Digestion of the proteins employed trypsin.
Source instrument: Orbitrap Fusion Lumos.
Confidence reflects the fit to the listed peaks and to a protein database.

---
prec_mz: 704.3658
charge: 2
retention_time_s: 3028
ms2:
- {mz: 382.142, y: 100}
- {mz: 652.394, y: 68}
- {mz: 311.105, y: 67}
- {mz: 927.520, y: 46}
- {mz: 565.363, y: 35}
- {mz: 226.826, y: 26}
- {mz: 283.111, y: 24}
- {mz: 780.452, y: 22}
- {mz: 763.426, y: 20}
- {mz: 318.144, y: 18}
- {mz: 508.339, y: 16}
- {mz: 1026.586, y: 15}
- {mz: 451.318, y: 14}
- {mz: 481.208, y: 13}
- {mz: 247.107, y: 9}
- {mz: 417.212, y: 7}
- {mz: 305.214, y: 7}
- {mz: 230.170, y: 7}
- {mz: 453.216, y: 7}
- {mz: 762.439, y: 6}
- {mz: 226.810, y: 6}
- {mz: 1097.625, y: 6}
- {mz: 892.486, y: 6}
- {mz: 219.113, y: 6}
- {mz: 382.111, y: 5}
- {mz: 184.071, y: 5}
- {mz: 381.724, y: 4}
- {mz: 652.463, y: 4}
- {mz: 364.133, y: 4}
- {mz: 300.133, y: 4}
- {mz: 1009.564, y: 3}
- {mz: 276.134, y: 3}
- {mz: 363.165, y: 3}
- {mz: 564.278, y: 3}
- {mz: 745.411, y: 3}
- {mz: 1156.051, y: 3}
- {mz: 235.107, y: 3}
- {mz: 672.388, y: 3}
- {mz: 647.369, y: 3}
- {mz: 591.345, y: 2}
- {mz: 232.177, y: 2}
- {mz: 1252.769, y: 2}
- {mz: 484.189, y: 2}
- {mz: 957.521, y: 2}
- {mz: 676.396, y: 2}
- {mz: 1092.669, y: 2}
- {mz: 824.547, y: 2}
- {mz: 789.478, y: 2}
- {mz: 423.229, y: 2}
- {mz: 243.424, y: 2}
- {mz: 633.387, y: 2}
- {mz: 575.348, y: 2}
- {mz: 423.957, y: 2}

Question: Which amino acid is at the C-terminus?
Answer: Lysine, symbol K.

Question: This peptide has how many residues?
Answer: Its length is 10 residues.

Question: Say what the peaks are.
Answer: y1 = 451.318, y2 = 508.339, y3 = 565.363, y4 = 652.394, y5 = 780.452, y6 = 927.520, y7 = 1026.586, y8 = 1097.625, b2 = 311.105, b3 = 382.142, b4 = 481.208, y5-H2O = 762.439, y5-NH3 = 763.426, y5-H2O²⁺ = 381.724, y7-NH3 = 1009.564, b2-CH4SO = 247.107, b3-CH4SO = 318.144, b3-H2O = 364.133, b4-CH4SO = 417.212, b5-CH4SO = 564.278, a2 = 283.111, a4 = 453.216, internal YA = 235.107, internal FQ = 276.134, internal FQS = 363.165, intact tag = 305.214

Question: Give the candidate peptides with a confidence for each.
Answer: M(ox)YAVFQSGGK(tmtpro), 0.99

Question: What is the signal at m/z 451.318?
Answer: Ion: y1. m/z: 451.318. Corresponds to the last residue (K), charge 1+.